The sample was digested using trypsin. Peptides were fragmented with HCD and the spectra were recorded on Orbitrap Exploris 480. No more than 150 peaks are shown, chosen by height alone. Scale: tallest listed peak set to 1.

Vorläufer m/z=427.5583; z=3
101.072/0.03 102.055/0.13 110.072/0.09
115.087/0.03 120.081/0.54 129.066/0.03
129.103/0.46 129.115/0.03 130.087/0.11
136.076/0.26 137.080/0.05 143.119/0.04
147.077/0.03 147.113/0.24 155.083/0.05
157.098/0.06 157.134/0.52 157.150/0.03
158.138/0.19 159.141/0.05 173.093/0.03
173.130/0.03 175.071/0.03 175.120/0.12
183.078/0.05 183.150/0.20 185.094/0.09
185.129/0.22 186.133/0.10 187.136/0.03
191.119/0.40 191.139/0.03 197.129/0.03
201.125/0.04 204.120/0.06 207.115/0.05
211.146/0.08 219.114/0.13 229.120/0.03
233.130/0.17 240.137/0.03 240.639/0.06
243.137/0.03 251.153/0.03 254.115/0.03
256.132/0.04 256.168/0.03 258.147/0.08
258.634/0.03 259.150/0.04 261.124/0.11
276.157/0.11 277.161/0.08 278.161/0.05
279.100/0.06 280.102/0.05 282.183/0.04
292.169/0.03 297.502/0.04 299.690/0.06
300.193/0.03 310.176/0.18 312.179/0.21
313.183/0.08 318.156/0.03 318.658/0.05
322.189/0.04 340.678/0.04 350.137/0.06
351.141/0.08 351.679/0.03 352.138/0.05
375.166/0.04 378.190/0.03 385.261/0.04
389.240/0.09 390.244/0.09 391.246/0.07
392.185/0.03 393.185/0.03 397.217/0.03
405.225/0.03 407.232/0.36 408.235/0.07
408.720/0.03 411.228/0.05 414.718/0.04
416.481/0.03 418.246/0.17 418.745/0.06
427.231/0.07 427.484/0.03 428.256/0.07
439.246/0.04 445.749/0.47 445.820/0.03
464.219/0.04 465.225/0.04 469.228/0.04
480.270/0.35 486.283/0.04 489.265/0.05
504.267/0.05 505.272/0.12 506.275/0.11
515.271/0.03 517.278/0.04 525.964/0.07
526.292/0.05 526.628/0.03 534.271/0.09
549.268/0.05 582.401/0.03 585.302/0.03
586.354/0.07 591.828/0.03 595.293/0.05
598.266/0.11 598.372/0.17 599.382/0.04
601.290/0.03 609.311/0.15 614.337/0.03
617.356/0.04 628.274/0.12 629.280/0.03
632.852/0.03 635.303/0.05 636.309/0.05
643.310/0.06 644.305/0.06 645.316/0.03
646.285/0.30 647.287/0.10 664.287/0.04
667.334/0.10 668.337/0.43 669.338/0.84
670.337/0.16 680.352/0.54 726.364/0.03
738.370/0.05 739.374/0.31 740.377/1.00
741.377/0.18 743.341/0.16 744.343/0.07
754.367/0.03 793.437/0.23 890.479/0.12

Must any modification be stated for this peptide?
No.

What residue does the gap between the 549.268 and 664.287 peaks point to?
Taking the difference yields 115.019, in agreement with aspartate (D), residue mass 115.027.

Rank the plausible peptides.
EAGYKDPIPYK [0.95]

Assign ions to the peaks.
a_1: 102.06
y_1-H2O: 129.10
y_1-NH3: 130.09
immonium Y: 136.08
immonium Y M+1: 137.08
y_2-NH3^2: 147.08
y_1: 147.11
a_2: 173.09
b_2-H2O: 183.08
y_3^2: 204.12
y_2: 310.18
y_3: 407.23
y_3 M+1: 408.24
b_5: 549.27
y_5: 617.36
b_6-H2O: 646.29
b_6-H2O M+1: 647.29
b_6: 664.29
b_7-H2O: 743.34
b_7-H2O M+1: 744.34
Probably mixed in: LAYDIEK, charge 2, m/z 426.23; its peaks: b_2 185.13, y_2 276.16, y_3 389.24, y_4 504.27, y_5 667.33, y_6 738.37